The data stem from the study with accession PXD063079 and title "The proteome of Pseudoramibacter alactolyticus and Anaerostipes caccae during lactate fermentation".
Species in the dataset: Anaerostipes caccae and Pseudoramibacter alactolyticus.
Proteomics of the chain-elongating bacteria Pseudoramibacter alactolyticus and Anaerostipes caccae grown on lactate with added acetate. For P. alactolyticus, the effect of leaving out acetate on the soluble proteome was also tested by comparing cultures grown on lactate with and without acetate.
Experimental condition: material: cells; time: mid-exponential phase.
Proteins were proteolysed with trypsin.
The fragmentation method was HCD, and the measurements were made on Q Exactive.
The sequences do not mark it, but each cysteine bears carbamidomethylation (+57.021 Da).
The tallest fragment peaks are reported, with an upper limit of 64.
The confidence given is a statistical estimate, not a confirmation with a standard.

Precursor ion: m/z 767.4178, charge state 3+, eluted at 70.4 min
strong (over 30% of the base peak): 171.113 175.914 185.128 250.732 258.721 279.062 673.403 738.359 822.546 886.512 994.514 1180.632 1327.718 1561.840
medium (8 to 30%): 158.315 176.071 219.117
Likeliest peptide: ALQAQINPHFFFNVLNTIGR [0.90]
Molecular formula: C107H162N30O27; Monoisotopic mass: 2299.2226 Da; Cleavages seen: 7 of 19; Protein: ATPase/histidine kinase/DNA gyrase B/HSP90 domain protein (HMP0721_1950, E6MIW5); Precursor neutral mass: 2299.232 Da; Order taken from the database: A1-L2, A4-N7, P8-H9, N13-V14, L15-R20
Peak identities: 673.403 is y6; 886.512 is y8; 1180.632 is y10; 1327.718 is y11; 1561.840 is y13; 994.514 is y17^2+; 185.128 is b2; 171.113 is internal-IG